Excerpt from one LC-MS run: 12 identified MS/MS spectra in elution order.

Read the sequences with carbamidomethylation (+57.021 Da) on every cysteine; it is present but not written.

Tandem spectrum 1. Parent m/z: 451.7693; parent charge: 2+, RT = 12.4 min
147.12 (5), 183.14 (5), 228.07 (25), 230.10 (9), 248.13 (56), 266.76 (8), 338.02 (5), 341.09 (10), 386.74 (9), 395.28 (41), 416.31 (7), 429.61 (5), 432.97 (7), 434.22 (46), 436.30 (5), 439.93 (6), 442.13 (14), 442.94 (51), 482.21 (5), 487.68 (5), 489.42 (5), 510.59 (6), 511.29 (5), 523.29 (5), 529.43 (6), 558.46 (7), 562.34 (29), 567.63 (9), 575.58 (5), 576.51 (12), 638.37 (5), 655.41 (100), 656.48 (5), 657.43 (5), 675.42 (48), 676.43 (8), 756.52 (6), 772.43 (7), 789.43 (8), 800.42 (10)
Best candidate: LNLKGETK (high)
Calculated mass: 901.5233 Da | Backbone bonds with an ion: 6 of 7 | Source protein: Septation ring formation regulator EzrA (ezrA, A6QHQ1) | Taxon: Staphylococcus aureus | Neutral mass: 901.524 Da
Marked peaks:
| m/z | ion |
|---|---|
| 147.12 | y1 +K |
| 248.13 | y2 +T |
| 434.22 | y4 +GE |
| 562.34 | y5 +K |
| 675.42 | y6 +L |
| 789.43 | y7 +N |
| 395.28 | y7++ |
| 228.07 | b2 +LN |
| 341.09 | b3 +L |
| 655.41 | b6 +KGE |
| 756.52 | b7 +T |
| 230.10 | y2-H2O |
| 772.43 | y7-NH3 |
| 638.37 | b6-NH3 |
| 442.94 | precursor-H2O++ |
| 656.48 | b6 isotope |
| 676.43 | y6 isotope |

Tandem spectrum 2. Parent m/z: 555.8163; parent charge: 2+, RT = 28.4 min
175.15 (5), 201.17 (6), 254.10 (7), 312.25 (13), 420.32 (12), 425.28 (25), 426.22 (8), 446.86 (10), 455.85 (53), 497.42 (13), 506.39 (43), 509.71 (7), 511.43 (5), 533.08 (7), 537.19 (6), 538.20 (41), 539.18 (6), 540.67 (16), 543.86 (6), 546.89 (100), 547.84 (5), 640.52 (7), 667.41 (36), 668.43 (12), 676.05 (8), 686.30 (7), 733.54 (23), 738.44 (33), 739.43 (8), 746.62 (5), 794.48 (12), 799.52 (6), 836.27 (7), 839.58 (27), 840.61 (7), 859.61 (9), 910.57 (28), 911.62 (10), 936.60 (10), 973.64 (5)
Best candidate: VTATAEIIHR (high)
Calculated mass: 1109.6193 Da | Backbone bonds with an ion: 9 of 9 | Source protein: Thioesterase domain-containing protein (NWMN_0814, A0A0H3KBR5) | Taxon: Staphylococcus aureus | Neutral mass: 1109.618 Da
Marked peaks:
| m/z | ion |
|---|---|
| 175.15 | y1 +R |
| 312.25 | y2 +H |
| 425.28 | y3 +I |
| 538.20 | y4 +I |
| 667.41 | y5 +E |
| 738.44 | y6 +A |
| 839.58 | y7 +T |
| 420.32 | y7++ |
| 910.57 | y8 +A |
| 455.85 | y8++ |
| 506.39 | y9++ +T |
| 201.17 | b2 +VT |
| 686.30 | b7 |
| 799.52 | b8 +I |
| 936.60 | b9 +H |
| 446.86 | y8-H2O++ |
| 497.42 | y9-H2O++ |
| 254.10 | b3-H2O |
| 546.89 | precursor-H2O++ |
| 426.22 | y3 isotope |
| 539.18 | y4 isotope |
| 739.43 | y6 isotope |
| 840.61 | y7 isotope |
| 911.62 | y8 isotope |

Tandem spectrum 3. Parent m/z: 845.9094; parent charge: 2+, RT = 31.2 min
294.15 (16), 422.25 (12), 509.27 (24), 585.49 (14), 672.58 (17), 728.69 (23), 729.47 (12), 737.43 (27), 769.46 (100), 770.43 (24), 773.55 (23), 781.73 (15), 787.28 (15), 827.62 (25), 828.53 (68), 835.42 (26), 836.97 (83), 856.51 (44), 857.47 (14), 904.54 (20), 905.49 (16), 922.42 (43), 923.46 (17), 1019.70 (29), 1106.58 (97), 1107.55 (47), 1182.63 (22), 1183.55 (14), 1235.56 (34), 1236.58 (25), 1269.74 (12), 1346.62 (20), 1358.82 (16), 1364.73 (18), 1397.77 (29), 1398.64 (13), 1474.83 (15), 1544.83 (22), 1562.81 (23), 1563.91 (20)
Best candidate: KAQQESYSPYSQFK (high)
Calculated mass: 1689.7999 Da | Backbone bonds with an ion: 9 of 13 | Source protein: Cytidine deaminase (NWMN_1471, A0A0H3K8E4) | Taxon: Staphylococcus aureus | Neutral mass: 1689.804 Da
Marked peaks:
| m/z | ion |
|---|---|
| 294.15 | y2 +FK |
| 422.25 | y3 +Q |
| 509.27 | y4 +S |
| 769.46 | y6 +PY |
| 856.51 | y7 +S |
| 1106.58 | y9 +SY |
| 1235.56 | y10 +E |
| 1562.81 | y13 +AQQ |
| 585.49 | b5 |
| 835.42 | b7 +SY |
| 922.42 | b8 +S |
| 1182.63 | b10 +PY |
| 1269.74 | b11 +S |
| 1397.77 | b12 +Q |
| 1544.83 | b13 +F |
| 1346.62 | y11-NH3 |
| 1474.83 | y12-NH3 |
| 737.43 | y12-H2O++ |
| 904.54 | b8-H2O |
| 672.58 | y5 or b6 |
| 1019.70 | y8 or b9 |
| 836.97 | precursor-H2O++ |
| 770.43 | y6 isotope |
| 857.47 | y7 isotope |
| 923.46 | b8 isotope |
| 1107.55 | y9 isotope |
| 1183.55 | b10 isotope |
| 1236.58 | y10 isotope |
| 1398.64 | b12 isotope |
| 1563.91 | y13 isotope |

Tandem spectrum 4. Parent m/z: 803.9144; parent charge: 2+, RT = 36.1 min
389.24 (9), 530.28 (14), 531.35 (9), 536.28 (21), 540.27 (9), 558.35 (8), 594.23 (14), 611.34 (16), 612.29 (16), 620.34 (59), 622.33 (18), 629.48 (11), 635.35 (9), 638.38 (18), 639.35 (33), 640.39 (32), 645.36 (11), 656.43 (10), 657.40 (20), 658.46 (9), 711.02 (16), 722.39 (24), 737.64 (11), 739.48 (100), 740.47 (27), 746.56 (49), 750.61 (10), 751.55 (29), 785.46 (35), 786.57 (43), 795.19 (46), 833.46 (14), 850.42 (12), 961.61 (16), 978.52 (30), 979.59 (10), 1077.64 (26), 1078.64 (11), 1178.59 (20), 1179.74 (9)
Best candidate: DANQTVQQSVFNKK (high)
Calculated mass: 1605.8111 Da | Backbone bonds with an ion: 10 of 13 | Source protein: Putative hemin transport system permease protein HrtB (NWMN_0250, A0A0H3K6N2) | Taxon: Staphylococcus aureus | Neutral mass: 1605.814 Da
Marked peaks:
| m/z | ion |
|---|---|
| 389.24 | y3 +NKK |
| 536.28 | y4 +F |
| 635.35 | y5 +V |
| 722.39 | y6 +S |
| 850.42 | y7 +Q |
| 978.52 | y8 +Q |
| 1077.64 | y9 +V |
| 1178.59 | y10 +T |
| 711.02 | y12++ +NQ |
| 746.56 | y13++ +A |
| 530.28 | b5 |
| 833.46 | y7-NH3 |
| 611.34 | b6-H2O |
| 612.29 | b6-NH3 |
| 795.19 | precursor-H2O++ |
| 979.59 | y8 isotope |
| 1078.64 | y9 isotope |
| 1179.74 | y10 isotope |

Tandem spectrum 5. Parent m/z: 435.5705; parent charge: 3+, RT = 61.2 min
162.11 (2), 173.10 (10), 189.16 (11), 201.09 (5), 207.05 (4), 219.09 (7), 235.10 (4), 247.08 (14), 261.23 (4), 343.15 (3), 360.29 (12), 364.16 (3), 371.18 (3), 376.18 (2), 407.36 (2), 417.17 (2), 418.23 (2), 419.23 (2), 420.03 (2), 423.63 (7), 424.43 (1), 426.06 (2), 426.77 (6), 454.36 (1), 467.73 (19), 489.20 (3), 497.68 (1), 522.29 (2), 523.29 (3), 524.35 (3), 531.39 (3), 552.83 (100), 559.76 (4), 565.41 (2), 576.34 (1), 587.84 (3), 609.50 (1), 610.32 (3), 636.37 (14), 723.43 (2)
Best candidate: SLGIPYVREDR (high)
Calculated mass: 1303.6884 Da | Backbone bonds with an ion: 3 of 10 | Source protein: Urease accessory protein UreE (ureE, A6QJD1) | Taxon: Staphylococcus aureus | Neutral mass: 1303.690 Da
Marked peaks:
| m/z | ion |
|---|---|
| 467.73 | y7++ |
| 524.35 | y8++ +I |
| 552.83 | y9++ +G |
| 201.09 | b2 +SL |
| 371.18 | b4 +GI |
| 173.10 | a2 |

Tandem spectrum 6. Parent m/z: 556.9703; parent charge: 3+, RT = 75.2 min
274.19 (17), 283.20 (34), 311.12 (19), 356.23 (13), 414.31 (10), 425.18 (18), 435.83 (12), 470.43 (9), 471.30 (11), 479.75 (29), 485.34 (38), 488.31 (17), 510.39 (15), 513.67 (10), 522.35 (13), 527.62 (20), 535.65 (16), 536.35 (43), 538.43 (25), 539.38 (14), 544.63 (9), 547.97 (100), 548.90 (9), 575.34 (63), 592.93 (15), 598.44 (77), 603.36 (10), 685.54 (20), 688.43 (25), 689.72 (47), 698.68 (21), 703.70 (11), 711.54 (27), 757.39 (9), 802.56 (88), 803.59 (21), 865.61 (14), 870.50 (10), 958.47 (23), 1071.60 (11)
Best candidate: WIDKDNDALIAPAVK (fairly high)
Calculated mass: 1667.8883 Da | Backbone bonds with an ion: 5 of 14 | Source protein: MutT domain containing protein (NWMN_0431, A0A0H3KEH0) | Taxon: Staphylococcus aureus | Neutral mass: 1667.889 Da
Marked peaks:
| m/z | ion |
|---|---|
| 414.31 | y4 |
| 485.34 | y5 +A |
| 598.44 | y6 +I |
| 711.54 | y7 +L |
| 356.23 | y7++ |
| 685.54 | y13++ |
| 958.47 | b8 |
| 479.75 | b8++ |
| 1071.60 | b9 +L |
| 536.35 | b9++ |
| 592.93 | b10++ +I |

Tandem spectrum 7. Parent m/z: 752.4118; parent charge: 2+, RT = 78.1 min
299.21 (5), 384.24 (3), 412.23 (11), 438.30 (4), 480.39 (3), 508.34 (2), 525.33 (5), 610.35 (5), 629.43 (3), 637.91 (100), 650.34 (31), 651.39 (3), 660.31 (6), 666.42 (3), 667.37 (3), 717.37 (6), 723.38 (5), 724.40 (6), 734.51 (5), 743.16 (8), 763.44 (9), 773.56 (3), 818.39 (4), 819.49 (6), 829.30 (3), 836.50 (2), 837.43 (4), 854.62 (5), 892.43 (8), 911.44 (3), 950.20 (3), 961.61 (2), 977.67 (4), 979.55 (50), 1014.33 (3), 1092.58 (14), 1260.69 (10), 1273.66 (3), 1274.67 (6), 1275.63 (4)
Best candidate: ALNLISELPDGHPK (high)
Calculated mass: 1502.8093 Da | Backbone bonds with an ion: 9 of 13 | Source protein: Heptaprenyl diphosphate synthase component II (hepT, A0A0H3K8L1) | Taxon: Staphylococcus aureus | Neutral mass: 1502.809 Da
Marked peaks:
| m/z | ion |
|---|---|
| 438.30 | y4 |
| 650.34 | y6 +PD |
| 763.44 | y7 +L |
| 892.43 | y8 +E |
| 979.55 | y9 +S |
| 1092.58 | y10 +I |
| 660.31 | y12++ +NL |
| 299.21 | b3 +ALN |
| 412.23 | b4 +L |
| 525.33 | b5 +I |
| 854.62 | b8 +SEL |
| 1260.69 | b12 |
| 961.61 | y9-H2O |
| 508.34 | b5-NH3 |
| 723.38 | b7-H2O |
| 724.40 | b7-NH3 |
| 836.50 | b8-H2O |
| 837.43 | b8-NH3 |
| 384.24 | a4 |
| 743.16 | precursor-H2O++ |
| 651.39 | y6 isotope |

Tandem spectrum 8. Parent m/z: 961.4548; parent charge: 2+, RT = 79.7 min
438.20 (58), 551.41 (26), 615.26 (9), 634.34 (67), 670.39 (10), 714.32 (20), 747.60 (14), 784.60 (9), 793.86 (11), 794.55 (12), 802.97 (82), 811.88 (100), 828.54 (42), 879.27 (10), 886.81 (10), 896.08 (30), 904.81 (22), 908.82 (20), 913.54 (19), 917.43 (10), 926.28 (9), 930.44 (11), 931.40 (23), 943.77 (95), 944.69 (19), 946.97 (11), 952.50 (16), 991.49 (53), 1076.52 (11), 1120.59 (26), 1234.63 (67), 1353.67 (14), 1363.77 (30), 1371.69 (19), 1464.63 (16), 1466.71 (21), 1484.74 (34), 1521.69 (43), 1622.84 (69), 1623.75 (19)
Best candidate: IWTGTENEYNYIYQK (high)
Calculated mass: 1920.8894 Da | Backbone bonds with an ion: 11 of 14 | Neutral mass: 1920.895 Da
Marked peaks:
| m/z | ion |
|---|---|
| 438.20 | y3 +YQK |
| 551.41 | y4 +I |
| 714.32 | y5 +Y |
| 828.54 | y6 +N |
| 991.49 | y7 +Y |
| 1120.59 | y8 +E |
| 1234.63 | y9 +N |
| 1363.77 | y10 +E |
| 1464.63 | y11 +T |
| 1521.69 | y12 +G |
| 1622.84 | y13 +T |
| 811.88 | y13++ |
| 931.40 | b8 |
| 1371.69 | b11 +YNY |
| 1484.74 | b12 +I |
| 896.08 | y14-H2O++ |
| 670.39 | b6-H2O |
| 784.60 | b7-H2O |
| 913.54 | b8-H2O |
| 1076.52 | b9-H2O |
| 1353.67 | b11-H2O |
| 1466.71 | b12-H2O |
| 952.50 | precursor-H2O++ |
| 1623.75 | y13 isotope |

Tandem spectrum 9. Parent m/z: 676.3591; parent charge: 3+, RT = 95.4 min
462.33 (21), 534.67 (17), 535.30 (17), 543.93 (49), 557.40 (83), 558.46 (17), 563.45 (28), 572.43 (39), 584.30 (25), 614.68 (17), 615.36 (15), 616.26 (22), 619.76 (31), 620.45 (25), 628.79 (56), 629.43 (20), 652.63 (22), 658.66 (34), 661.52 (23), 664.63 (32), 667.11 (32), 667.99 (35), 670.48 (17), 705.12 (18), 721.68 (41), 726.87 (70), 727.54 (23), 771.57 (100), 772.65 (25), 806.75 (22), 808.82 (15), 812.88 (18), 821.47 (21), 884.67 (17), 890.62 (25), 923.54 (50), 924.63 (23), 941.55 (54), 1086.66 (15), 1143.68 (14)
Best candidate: RMYGQTDAYGLTIPLVTK (fairly high)
Calculated mass: 2026.0557 Da | Backbone bonds with an ion: 7 of 17 | Source protein: Tyrosine--tRNA ligase (tyrS, A6QHR2) | Taxon: Staphylococcus aureus | Neutral mass: 2026.055 Da
Marked peaks:
| m/z | ion |
|---|---|
| 557.40 | y5 |
| 670.48 | y6 +I |
| 771.57 | y7 +T |
| 884.67 | y8 +L |
| 923.54 | b8 |
| 543.93 | b9++ +Y |
| 1143.68 | b10 +G |
| 572.43 | b10++ |
| 628.79 | b11++ +L |
| 890.62 | b16++ |
| 563.45 | b10-H2O++ |
| 462.33 | b8++ or y9-H2O++ |
| 1086.66 | b9 or y10-H2O |
| 558.46 | y5 isotope |
| 772.65 | y7 isotope |
| 924.63 | b8 isotope |

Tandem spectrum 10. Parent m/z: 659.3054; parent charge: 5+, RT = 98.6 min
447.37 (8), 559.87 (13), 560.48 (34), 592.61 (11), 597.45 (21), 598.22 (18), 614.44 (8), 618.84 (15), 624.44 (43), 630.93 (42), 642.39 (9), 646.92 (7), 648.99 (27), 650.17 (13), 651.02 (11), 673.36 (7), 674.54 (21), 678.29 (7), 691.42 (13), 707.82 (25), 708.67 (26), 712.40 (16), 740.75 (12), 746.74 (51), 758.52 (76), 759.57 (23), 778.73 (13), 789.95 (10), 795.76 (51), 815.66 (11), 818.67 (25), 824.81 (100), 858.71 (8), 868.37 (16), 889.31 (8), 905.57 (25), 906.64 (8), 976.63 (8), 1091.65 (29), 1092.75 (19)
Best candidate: QYGVNEMSFDTMVLFGDHAASPHGTPGDRR (fairly high)
Calculated mass: 3291.4826 Da | Backbone bonds with an ion: 7 of 29 | Source protein: Uncharacterized peptidase SAV1708 (SAV1708, Q99TF5) | Taxon: Staphylococcus aureus | Neutral mass: 3291.491 Da
Marked peaks:
| m/z | ion |
|---|---|
| 758.52 | y7 |
| 630.93 | y18+++ |
| 674.54 | y19+++ +M |
| 746.74 | y21+++ +DT |
| 795.76 | y22+++ +F |
| 824.81 | y23+++ +S |
| 868.37 | y24+++ +M |
| 691.42 | b6 |
| 673.36 | b6-H2O |
| 759.57 | y7 isotope |

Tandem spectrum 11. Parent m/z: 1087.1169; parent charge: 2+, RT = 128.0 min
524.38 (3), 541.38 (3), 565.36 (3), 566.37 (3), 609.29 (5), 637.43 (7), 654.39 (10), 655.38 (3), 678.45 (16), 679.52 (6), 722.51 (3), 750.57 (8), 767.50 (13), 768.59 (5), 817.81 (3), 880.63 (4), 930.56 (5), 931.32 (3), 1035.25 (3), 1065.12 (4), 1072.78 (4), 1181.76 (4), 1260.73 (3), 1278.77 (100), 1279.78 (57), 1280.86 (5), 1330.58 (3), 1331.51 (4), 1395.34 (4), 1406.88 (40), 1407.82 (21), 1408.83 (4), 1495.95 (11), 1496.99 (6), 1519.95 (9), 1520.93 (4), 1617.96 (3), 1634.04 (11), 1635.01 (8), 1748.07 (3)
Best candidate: LAELINIKPSTLSDYLNLR (fairly high)
Calculated mass: 2172.2154 Da | Backbone bonds with an ion: 8 of 18 | Source protein: Phage cI-like repressor (NWMN_1921, A0A0H3KDZ7) | Taxon: Staphylococcus aureus | Neutral mass: 2172.219 Da
Marked peaks:
| m/z | ion |
|---|---|
| 678.45 | y5 |
| 880.63 | y7 +SD |
| 1181.76 | y10 +STL |
| 1278.77 | y11 +P |
| 1406.88 | y12 +K |
| 1519.95 | y13 +I |
| 1634.04 | y14 +N |
| 930.56 | y16++ +LI |
| 654.39 | b6 |
| 767.50 | b7 +I |
| 1495.95 | b14 |
| 1260.73 | y11-H2O |
| 637.43 | b6-NH3 |
| 750.57 | b7-NH3 |
| 655.38 | b6 isotope |
| 679.52 | y5 isotope |
| 768.59 | b7 isotope |
| 1279.78 | y11 isotope |
| 1407.82 | y12 isotope |
| 1496.99 | b14 isotope |
| 1520.93 | y13 isotope |
| 1635.01 | y14 isotope |

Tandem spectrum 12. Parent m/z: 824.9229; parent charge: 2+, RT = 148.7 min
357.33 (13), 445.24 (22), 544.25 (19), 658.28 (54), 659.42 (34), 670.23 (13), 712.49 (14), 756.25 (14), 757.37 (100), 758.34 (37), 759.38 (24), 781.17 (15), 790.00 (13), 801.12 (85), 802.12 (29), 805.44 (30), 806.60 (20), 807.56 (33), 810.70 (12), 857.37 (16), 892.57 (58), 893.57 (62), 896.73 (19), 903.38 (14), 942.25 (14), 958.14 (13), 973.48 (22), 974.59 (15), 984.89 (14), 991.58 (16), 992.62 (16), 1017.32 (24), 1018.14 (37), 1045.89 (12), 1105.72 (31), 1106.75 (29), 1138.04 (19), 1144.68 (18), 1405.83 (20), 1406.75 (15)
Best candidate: [Gln->pyro-Glu]-QFDAVNVSFPGFLPK (high)
Calculated mass: 1647.8297 Da | Backbone bonds with an ion: 7 of 14 | Source protein: 3-phosphoshikimate 1-carboxyvinyltransferase (aroA, A6QH15) | Taxon: Staphylococcus aureus | Neutral mass: 1647.831 Da
Marked peaks:
| m/z | ion |
|---|---|
| 357.33 | y3 +LPK |
| 805.44 | y7 |
| 892.57 | y8 +S |
| 991.58 | y9 +V |
| 1105.72 | y10 +N |
| 445.24 | b4 |
| 544.25 | b5 +V |
| 658.28 | b6 +N |
| 757.37 | b7 +V |
| 1405.83 | b13 |
| 973.48 | b9-H2O |
| 758.34 | b7 isotope |
| 1406.75 | b13 isotope |

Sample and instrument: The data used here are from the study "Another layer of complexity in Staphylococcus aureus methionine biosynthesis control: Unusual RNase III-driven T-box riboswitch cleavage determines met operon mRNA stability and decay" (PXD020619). The sample material stems from Staphylococcus aureus subsp. aureus str. Newman. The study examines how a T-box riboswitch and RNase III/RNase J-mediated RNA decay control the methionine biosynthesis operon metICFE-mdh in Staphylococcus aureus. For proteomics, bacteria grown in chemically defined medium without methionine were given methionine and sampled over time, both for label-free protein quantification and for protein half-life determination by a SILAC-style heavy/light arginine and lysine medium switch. Sample details: strain: Newman; material: cells; medium: chemically defined medium without methionine; treatment: methionine addition after methionine deprivation; dose: 10 mM methionine; time: 240 min after methionine addition; method: Orbitrap Elite, label-free. Digestion of the proteins employed trypsin. Dissociation method: CID. Fragment masses are of low resolution, good to about 0.5 m/z.